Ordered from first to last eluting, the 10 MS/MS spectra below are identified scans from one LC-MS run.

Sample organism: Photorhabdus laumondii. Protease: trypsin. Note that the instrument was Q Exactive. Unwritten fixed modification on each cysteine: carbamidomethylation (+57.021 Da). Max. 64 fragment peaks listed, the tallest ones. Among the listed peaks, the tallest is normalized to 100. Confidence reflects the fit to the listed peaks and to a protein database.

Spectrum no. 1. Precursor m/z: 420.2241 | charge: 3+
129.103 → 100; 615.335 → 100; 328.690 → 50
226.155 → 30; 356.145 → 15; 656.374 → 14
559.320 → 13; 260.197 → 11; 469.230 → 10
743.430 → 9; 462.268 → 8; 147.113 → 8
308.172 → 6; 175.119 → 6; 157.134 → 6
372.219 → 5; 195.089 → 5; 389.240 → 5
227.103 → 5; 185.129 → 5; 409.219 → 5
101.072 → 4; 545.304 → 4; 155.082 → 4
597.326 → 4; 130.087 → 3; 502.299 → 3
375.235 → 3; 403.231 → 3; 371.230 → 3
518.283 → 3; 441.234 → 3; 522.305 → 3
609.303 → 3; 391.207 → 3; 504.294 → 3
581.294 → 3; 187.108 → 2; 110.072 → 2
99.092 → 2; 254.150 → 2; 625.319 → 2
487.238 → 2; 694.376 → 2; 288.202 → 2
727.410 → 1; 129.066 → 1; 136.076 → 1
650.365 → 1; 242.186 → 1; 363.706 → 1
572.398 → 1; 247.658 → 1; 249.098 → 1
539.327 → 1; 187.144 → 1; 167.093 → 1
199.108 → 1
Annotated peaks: 175.119 -> y(1) +R, 288.202 -> y(2) +L, 375.235 -> y(3) +S, 462.268 -> y(4) +S, 609.303 -> y(5) +M[+15.9949], 195.089 -> b(2) +GH, 308.172 -> b(3) +L, 409.219 -> b(4) +T, 522.305 -> b(5) +L, 650.365 -> b(6) +Q, 545.304 -> y(5)-CH4SO, 391.207 -> b(4)-H2O, 504.294 -> b(5)-H2O, 167.093 -> a(2), 101.072 -> imm Q, 110.072 -> imm H
Putative peptide: GHLTLQM[+15.9949]SSLR [90%]
Mass error: +0.4 ppm | Organism: Photorhabdus laumondii | Order taken from the database: G1-H2

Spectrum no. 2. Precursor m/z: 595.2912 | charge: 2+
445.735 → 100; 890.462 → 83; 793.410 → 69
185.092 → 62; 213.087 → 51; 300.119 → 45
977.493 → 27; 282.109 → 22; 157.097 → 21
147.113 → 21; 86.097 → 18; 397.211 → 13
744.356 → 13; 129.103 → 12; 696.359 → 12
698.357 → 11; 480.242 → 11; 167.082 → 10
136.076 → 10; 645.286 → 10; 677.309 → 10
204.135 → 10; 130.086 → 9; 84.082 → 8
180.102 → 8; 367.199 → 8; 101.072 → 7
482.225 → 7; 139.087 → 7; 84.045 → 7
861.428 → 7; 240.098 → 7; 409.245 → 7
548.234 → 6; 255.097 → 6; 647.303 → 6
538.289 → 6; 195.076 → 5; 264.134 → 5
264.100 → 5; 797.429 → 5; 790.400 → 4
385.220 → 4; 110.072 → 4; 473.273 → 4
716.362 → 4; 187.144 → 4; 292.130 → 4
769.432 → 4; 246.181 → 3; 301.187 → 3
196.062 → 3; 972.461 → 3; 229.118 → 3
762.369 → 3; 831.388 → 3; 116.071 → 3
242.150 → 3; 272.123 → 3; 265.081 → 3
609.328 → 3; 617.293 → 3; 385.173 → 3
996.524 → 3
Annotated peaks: 147.113 -> y(1) +K, 246.181 -> y(2) +V, 409.245 -> y(3) +Y, 538.289 -> y(4) +E, 609.328 -> y(5) +A, 696.359 -> y(6) +S, 793.410 -> y(7) +P, 397.211 -> y(7)++, 890.462 -> y(8) +P, 445.735 -> y(8)++, 977.493 -> y(9) +S, 213.087 -> b(2) +DP, 300.119 -> b(3) +S, 129.103 -> y(1)-H2O, 130.086 -> y(1)-NH3, 480.242 -> y(9)-H2O++, 195.076 -> b(2)-H2O, 282.109 -> b(3)-H2O, 185.092 -> a(2), 272.123 -> a(3), 385.173 -> internal PSAE, 482.225 -> internal PPSAE, 548.234 -> internal PSAEY, 645.286 -> internal PPSAEY, 647.303 -> internal PSAEYV, 84.045 -> imm E-H2O, 84.082 -> imm K-NH3, 136.076 -> imm Y
Putative peptide: DPSPPSAEYVK [99%]
Mass error: +1.3 ppm | Organism: Photorhabdus laumondii | Order taken from the database: D1-P2

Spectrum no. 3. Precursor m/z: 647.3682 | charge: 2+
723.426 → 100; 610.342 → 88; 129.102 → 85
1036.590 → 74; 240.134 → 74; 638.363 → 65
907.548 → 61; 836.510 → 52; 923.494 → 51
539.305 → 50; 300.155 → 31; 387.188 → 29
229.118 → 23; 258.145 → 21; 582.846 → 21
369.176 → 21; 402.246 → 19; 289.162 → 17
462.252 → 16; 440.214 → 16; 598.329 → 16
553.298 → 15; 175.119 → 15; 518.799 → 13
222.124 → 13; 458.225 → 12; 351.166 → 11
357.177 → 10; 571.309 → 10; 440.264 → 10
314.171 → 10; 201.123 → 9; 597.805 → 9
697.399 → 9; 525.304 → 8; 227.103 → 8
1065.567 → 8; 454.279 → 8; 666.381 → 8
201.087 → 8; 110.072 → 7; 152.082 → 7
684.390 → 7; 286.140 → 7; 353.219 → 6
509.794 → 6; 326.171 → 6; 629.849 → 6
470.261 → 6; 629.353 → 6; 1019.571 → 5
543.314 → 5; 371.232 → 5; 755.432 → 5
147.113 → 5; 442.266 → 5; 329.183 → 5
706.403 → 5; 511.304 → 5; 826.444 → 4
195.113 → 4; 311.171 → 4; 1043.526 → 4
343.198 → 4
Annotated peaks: 175.119 -> y(1) +R, 289.162 -> y(2) +N, 402.246 -> y(3) +L, 539.305 -> y(4) +H, 610.342 -> y(5) +A, 723.426 -> y(6) +L, 836.510 -> y(7) +L, 907.548 -> y(8) +A, 454.279 -> y(8)++, 1036.590 -> y(9) +E, 518.799 -> y(9)++, 582.846 -> y(10)++ +K, 258.145 -> b(2) +EK, 387.188 -> b(3) +E, 458.225 -> b(4) +A, 571.309 -> b(5) +L, 684.390 -> b(6) +L, 755.432 -> b(7) +A, 706.403 -> y(6)-NH3, 1019.571 -> y(9)-NH3, 509.794 -> y(9)-H2O++, 240.134 -> b(2)-H2O, 369.176 -> b(3)-H2O, 440.214 -> b(4)-H2O, 553.298 -> b(5)-H2O, 666.381 -> b(6)-H2O, 543.314 -> a(5), 638.363 -> precursor-H2O++, 201.087 -> internal EA, 311.171 -> internal KEA-H2O, 314.171 -> internal EAL, 329.183 -> internal KEA, 442.266 -> internal KEAL, 110.072 -> imm H
Putative peptide: EKEALLAHLNR [99%]
Mass error: +1.4 ppm | Organism: Photorhabdus laumondii | Order taken from the database: none
Another precursor seems to contribute: VEAAPEVSAPPAR (2+), giving 229.118 -> b(2), 300.155 -> b(3), 440.264 -> y(4), 511.304 -> y(5), 598.329 -> y(6), 697.399 -> y(7), 826.444 -> y(8), 923.494 -> y(9), 1065.567 -> y(11)

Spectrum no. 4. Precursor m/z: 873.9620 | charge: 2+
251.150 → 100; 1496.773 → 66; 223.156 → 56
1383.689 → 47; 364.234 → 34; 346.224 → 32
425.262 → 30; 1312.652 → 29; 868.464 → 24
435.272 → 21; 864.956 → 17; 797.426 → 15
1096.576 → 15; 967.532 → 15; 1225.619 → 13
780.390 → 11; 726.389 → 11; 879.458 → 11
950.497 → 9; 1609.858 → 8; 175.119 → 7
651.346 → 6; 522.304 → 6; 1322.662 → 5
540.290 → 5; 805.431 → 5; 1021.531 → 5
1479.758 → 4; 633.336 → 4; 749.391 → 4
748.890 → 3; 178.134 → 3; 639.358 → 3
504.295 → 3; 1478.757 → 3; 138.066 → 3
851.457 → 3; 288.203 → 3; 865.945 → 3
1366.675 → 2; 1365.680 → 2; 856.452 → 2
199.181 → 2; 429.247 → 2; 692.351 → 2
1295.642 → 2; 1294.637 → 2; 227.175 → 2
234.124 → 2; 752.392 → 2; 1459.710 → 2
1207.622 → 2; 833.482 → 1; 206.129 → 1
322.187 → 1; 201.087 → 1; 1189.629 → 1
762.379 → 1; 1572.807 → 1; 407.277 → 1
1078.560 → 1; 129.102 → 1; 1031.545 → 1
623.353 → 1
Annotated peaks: 175.119 -> y(1) +R, 288.203 -> y(2) +I, 425.262 -> y(3) +H, 540.290 -> y(4) +D, 639.358 -> y(5) +V, 726.389 -> y(6) +S, 797.426 -> y(7) +A, 868.464 -> y(8) +A, 967.532 -> y(9) +V, 1096.576 -> y(10) +E, 1225.619 -> y(11) +E, 1312.652 -> y(12) +S, 1383.689 -> y(13) +A, 692.351 -> y(13)++, 1496.773 -> y(14) +I, 748.890 -> y(14)++, 1609.858 -> y(15) +L, 805.431 -> y(15)++, 251.150 -> b(2) +HL, 364.234 -> b(3) +I, 435.272 -> b(4) +A, 522.304 -> b(5) +S, 651.346 -> b(6) +E, 780.390 -> b(7) +E, 879.458 -> b(8) +V, 950.497 -> b(9) +A, 1021.531 -> b(10) +A, 1322.662 -> b(13) +SVD, 1459.710 -> b(14) +H, 1572.807 -> b(15) +I, 1078.560 -> y(10)-H2O, 1294.637 -> y(12)-H2O, 1365.680 -> y(13)-H2O, 1478.757 -> y(14)-H2O, 1479.758 -> y(14)-NH3, 346.224 -> b(3)-H2O, 504.295 -> b(5)-H2O, 633.336 -> b(6)-H2O, 762.379 -> b(7)-H2O, 1189.629 -> b(12)-H2O, 223.156 -> a(2), 407.277 -> a(4), 623.353 -> a(6), 752.392 -> a(7), 851.457 -> a(8), 864.956 -> precursor-H2O++, 199.181 -> internal LI-CO, 227.175 -> internal LI, 749.391 -> y(14)++ 13C, 1295.642 -> y(12)-H2O 13C, 1366.675 -> y(13)-H2O 13C
Putative peptide: HLIASEEVAASVDHIR [99%]
Mass error: +1.9 ppm | Organism: Photorhabdus laumondii | Order taken from the database: none

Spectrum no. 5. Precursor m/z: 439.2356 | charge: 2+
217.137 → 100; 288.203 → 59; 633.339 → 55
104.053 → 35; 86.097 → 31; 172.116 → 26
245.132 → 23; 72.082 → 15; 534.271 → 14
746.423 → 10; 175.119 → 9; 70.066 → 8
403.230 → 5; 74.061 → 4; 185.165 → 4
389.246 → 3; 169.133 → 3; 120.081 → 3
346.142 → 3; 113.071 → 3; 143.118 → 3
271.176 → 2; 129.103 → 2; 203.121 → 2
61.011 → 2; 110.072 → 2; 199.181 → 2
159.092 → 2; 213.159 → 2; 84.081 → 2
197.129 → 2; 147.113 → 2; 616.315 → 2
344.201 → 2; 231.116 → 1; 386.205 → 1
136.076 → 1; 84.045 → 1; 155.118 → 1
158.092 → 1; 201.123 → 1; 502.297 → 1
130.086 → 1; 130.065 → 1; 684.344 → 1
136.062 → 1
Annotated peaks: 175.119 -> y(1) +R, 288.203 -> y(2) +I, 403.230 -> y(3) +D, 534.271 -> y(4) +M, 633.339 -> y(5) +V, 746.423 -> y(6) +I, 245.132 -> b(2) +MI, 344.201 -> b(3) +V, 158.092 -> y(1)-NH3, 271.176 -> y(2)-NH3, 386.205 -> y(3)-NH3, 616.315 -> y(5)-NH3, 217.137 -> a(2), 185.165 -> internal IV-CO, 203.121 -> internal VM-CO, 213.159 -> internal IV, 231.116 -> internal VM, 346.142 -> internal VMD, 72.082 -> imm V, 86.097 -> imm L/I, 104.053 -> imm M
Putative peptide: MIVMDIR [99%]
Mass error: +0.6 ppm | Organism: Photorhabdus laumondii | Order taken from the database: none

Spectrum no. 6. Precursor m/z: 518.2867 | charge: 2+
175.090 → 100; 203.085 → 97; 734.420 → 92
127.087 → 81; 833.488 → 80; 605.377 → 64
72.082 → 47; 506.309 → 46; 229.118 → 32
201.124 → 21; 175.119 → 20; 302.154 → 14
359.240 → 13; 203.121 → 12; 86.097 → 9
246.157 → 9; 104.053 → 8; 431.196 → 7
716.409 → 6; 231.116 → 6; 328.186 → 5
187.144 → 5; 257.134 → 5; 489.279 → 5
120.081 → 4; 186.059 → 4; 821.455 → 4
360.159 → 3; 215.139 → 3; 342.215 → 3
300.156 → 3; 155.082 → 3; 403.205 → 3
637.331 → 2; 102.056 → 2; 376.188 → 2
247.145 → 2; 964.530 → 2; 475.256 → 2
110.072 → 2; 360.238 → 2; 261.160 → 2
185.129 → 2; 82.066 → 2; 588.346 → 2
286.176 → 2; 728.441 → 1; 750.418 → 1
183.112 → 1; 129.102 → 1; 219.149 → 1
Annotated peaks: 175.119 -> y(1) +R, 246.157 -> y(2) +A, 359.240 -> y(3) +L, 506.309 -> y(4) +F, 605.377 -> y(5) +V, 734.420 -> y(6) +E, 833.488 -> y(7) +V, 964.530 -> y(8) +M, 203.085 -> b(2) +AM, 302.154 -> b(3) +V, 431.196 -> b(4) +E, 342.215 -> y(3)-NH3, 489.279 -> y(4)-NH3, 588.346 -> y(5)-NH3, 716.409 -> y(6)-H2O, 175.090 -> a(2), 403.205 -> a(4), 185.129 -> internal LA, 201.124 -> internal VE-CO, 203.121 -> internal MV-CO, 219.149 -> internal VF-CO, 229.118 -> internal VE, 231.116 -> internal MV, 247.145 -> internal VF, 261.160 -> internal FL, 328.186 -> internal VEV, 360.159 -> internal MVE, 376.188 -> internal EVF, 475.256 -> internal VEVF, 72.082 -> imm V, 86.097 -> imm L/I, 102.056 -> imm E, 104.053 -> imm M, 120.081 -> imm F, 360.238 -> y(3) 13C
Putative peptide: AMVEVFLAR [99%]
Mass error: +0.5 ppm | Organism: Photorhabdus laumondii | Order taken from the database: none
Another precursor seems to contribute: TLAITVFDR (2+), giving 215.139 -> b(2), 286.176 -> b(3), 637.331 -> y(5), 750.418 -> y(6), 821.455 -> y(7)

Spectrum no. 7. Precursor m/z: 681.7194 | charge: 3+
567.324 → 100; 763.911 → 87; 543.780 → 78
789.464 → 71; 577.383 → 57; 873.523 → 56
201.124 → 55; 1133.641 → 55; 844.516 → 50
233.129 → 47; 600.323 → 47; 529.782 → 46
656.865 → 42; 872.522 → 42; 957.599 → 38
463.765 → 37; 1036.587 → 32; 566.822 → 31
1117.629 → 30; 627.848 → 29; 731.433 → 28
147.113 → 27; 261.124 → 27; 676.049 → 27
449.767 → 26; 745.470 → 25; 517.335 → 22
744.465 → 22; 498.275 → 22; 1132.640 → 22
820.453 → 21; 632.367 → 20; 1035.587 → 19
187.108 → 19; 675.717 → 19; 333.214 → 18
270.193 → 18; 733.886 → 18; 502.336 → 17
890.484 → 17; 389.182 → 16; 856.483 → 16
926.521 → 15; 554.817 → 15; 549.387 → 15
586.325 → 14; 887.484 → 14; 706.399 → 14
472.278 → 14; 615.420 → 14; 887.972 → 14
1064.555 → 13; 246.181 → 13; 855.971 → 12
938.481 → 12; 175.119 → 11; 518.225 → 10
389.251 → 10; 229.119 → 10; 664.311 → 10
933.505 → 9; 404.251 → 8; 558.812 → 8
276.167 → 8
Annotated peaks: 147.113 -> y(1) +K, 246.181 -> y(2) +V, 333.214 -> y(3) +S, 404.251 -> y(4) +A, 517.335 -> y(5) +L, 632.367 -> y(6) +D, 731.433 -> y(7) +V, 844.516 -> y(8) +L, 957.599 -> y(9) +I, 1117.629 -> y(10) +C, 627.848 -> y(11)++ +H, 733.886 -> y(13)++ +PD, 887.484 -> y(16)++ +PPL, 270.193 -> b(2) +RL, 577.383 -> b(5) +PPL, 789.464 -> b(7) +PD, 926.521 -> b(8) +H, 463.765 -> b(8)++, 543.780 -> b(9)++ +C, 600.323 -> b(10)++ +I, 656.865 -> b(11)++ +L, 706.399 -> b(12)++ +V, 763.911 -> b(13)++ +D, 820.453 -> b(14)++ +L, 855.971 -> b(15)++ +A, 175.119 -> b(3)-H2O++, 890.484 -> b(16)-H2O++, 549.387 -> a(5), 675.717 -> precursor-H2O+++, 676.049 -> precursor-NH3+++, 187.108 -> internal SV, 856.483 -> b(15)++ 13C, 887.972 -> y(16)++ 13C
Putative peptide: RLPPLPDHCILVDLASVK [99%]
Mass error: +0.8 ppm | Organism: Photorhabdus laumondii | Order taken from the database: R1-L2, P3-L5, P6-D7
Another precursor seems to contribute: DIPYQEILLTR (2+), giving 229.119 -> b(2), 276.167 -> y(2), 389.251 -> y(3), 502.336 -> y(4), 615.420 -> y(5), 744.465 -> y(6), 872.522 -> y(7), 1035.587 -> y(8), 1132.640 -> y(9)

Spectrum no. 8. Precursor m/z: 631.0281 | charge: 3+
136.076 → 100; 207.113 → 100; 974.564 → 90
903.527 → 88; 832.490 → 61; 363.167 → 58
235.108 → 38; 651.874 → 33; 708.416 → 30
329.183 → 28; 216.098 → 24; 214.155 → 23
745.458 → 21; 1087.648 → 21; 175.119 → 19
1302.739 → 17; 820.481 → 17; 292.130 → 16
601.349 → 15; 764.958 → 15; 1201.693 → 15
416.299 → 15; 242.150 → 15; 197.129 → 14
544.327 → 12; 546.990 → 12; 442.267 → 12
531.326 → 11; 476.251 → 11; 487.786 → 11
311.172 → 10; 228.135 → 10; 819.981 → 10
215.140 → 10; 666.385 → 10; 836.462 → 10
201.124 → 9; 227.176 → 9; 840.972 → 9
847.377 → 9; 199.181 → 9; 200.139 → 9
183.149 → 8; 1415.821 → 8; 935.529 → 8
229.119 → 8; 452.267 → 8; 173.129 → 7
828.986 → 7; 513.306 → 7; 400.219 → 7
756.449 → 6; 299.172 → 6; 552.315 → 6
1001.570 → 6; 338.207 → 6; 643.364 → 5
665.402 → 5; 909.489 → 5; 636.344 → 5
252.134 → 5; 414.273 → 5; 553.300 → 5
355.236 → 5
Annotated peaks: 175.119 -> y(1) +R, 416.299 -> y(3) +LK, 531.326 -> y(4) +D, 745.458 -> y(6) +IT, 832.490 -> y(7) +S, 903.527 -> y(8) +A, 452.267 -> y(8)++, 974.564 -> y(9) +A, 487.786 -> y(9)++, 1087.648 -> y(10) +L, 544.327 -> y(10)++, 1201.693 -> y(11) +N, 601.349 -> y(11)++, 1302.739 -> y(12) +T, 651.874 -> y(12)++, 1415.821 -> y(13) +L, 708.416 -> y(13)++, 764.958 -> y(14)++ +I, 828.986 -> y(15)++ +Q, 235.108 -> b(2) +AY, 363.167 -> b(3) +Q, 476.251 -> b(4) +I, 200.139 -> y(3)-NH3++, 643.364 -> y(12)-NH3++, 756.449 -> y(14)-NH3++, 819.981 -> y(15)-H2O++, 820.481 -> y(15)-NH3++, 207.113 -> a(2), 173.129 -> internal SI-CO, 197.129 -> internal LT-H2O, 199.181 -> internal IL-CO, 201.124 -> internal SI, 214.155 -> internal QI-CO, 215.140 -> internal LT, 216.098 -> internal TN, 227.176 -> internal IL, 228.135 -> internal NL, 229.119 -> internal DL, 242.150 -> internal QI, 292.130 -> internal YQ, 299.172 -> internal NLA, 311.172 -> internal LTN-H2O, 329.183 -> internal LTN, 355.236 -> internal QIL, 400.219 -> internal TNLA, 442.267 -> internal ILTN, 136.076 -> imm Y
Putative peptide: AYQILTNLAASITDLKR [99%]
Mass error: +2.6 ppm | Organism: Photorhabdus laumondii | Order taken from the database: A1-Y2, I12-T13, L15-K16

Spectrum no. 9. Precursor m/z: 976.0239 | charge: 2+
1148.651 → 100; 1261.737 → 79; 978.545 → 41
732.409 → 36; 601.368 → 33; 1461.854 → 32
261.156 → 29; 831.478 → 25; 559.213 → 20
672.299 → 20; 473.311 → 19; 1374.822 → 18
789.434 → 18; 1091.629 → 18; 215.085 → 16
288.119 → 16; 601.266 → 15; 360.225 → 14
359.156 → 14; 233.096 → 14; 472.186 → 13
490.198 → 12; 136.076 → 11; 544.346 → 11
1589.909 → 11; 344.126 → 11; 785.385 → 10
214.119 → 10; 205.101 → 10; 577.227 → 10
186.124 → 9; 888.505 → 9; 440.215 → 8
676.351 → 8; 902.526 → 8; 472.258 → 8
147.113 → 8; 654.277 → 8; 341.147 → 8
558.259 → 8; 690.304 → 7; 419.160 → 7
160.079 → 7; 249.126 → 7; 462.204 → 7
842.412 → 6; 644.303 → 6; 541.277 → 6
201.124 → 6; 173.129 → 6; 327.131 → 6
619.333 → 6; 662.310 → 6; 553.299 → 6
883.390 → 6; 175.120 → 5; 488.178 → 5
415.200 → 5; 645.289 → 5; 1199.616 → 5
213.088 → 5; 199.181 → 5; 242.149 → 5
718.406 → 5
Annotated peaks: 147.113 -> y(1) +K, 261.156 -> y(2) +N, 360.225 -> y(3) +V, 473.311 -> y(4) +L, 544.346 -> y(5) +A, 601.368 -> y(6) +G, 732.409 -> y(7) +M, 831.478 -> y(8) +V, 978.545 -> y(9) +F, 1091.629 -> y(10) +L, 1148.651 -> y(11) +G, 1261.737 -> y(12) +L, 1374.822 -> y(13) +I, 1461.854 -> y(14) +S, 1589.909 -> y(16) +GA, 233.096 -> b(2) +MT, 419.160 -> b(4) +EG, 490.198 -> b(5) +A, 577.227 -> b(6) +S, 215.085 -> b(2)-H2O, 344.126 -> b(3)-H2O, 472.186 -> b(5)-H2O, 559.213 -> b(6)-H2O, 672.299 -> b(7)-H2O, 785.385 -> b(8)-H2O, 842.412 -> b(9)-H2O, 205.101 -> a(2), 462.204 -> a(5), 173.129 -> internal SI-CO, 186.124 -> internal VN-CO, 201.124 -> internal SI, 214.119 -> internal VN, 242.149 -> internal GAL, 288.119 -> internal TEG, 359.156 -> internal TEGA
Putative peptide: MTEGASILGLFVMGALVNK [99%]
Mass error: +0.7 ppm | Organism: Photorhabdus laumondii | Order taken from the database: M1-T2

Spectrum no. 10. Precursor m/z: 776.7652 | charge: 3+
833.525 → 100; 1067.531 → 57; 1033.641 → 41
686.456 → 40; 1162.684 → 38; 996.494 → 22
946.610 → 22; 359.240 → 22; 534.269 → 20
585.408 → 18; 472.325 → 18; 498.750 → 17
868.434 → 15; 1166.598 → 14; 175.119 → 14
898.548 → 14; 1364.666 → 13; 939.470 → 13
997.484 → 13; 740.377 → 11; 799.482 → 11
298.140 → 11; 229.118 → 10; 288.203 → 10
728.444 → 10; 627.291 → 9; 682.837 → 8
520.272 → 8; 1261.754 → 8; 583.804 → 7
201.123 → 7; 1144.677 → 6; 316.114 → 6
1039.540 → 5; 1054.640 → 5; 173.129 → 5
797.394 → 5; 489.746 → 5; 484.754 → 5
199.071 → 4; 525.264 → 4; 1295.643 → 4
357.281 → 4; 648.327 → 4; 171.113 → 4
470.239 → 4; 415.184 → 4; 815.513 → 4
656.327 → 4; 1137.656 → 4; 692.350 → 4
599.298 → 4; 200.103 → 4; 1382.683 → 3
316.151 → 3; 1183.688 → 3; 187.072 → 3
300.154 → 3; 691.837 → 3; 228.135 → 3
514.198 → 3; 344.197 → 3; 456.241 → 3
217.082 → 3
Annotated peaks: 175.119 -> y(1) +R, 288.203 -> y(2) +L, 359.240 -> y(3) +A, 472.325 -> y(4) +L, 585.408 -> y(5) +I, 686.456 -> y(6) +T, 833.525 -> y(7) +F, 946.610 -> y(8) +I, 1033.641 -> y(9) +S, 1162.684 -> y(10) +E, 1261.754 -> y(11) +V, 627.291 -> b(6), 740.377 -> b(7) +L, 797.394 -> b(8) +G, 868.434 -> b(9) +A, 939.470 -> b(10) +A, 470.239 -> b(10)++, 996.494 -> b(11) +G, 498.750 -> b(11)++, 1067.531 -> b(12) +A, 534.269 -> b(12)++, 1166.598 -> b(13) +V, 583.804 -> b(13)++, 1295.643 -> b(14) +E, 648.327 -> b(14)++, 1382.683 -> b(15) +S, 691.837 -> b(15)++, 815.513 -> y(7)-H2O, 1144.677 -> y(10)-H2O, 489.746 -> b(11)-H2O++, 525.264 -> b(12)-H2O++, 1364.666 -> b(15)-H2O, 682.837 -> b(15)-H2O++, 599.298 -> a(6), 1039.540 -> a(12), 171.113 -> internal LG, 173.129 -> internal SI-CO, 199.071 -> internal ES-H2O, 200.103 -> internal GAA, 201.123 -> internal SI, 217.082 -> internal ES, 228.135 -> internal GAV, 229.118 -> internal VE, 298.140 -> internal VES-H2O, 300.154 -> internal AVE, 316.151 -> internal VES, 692.350 -> b(15)++ 13C, 997.484 -> b(11) 13C
Putative peptide: SMTGHLLGAAGAVESIFTILALR [99%]
Mass error: +2.8 ppm | Organism: Photorhabdus laumondii | Order taken from the database: S1-L6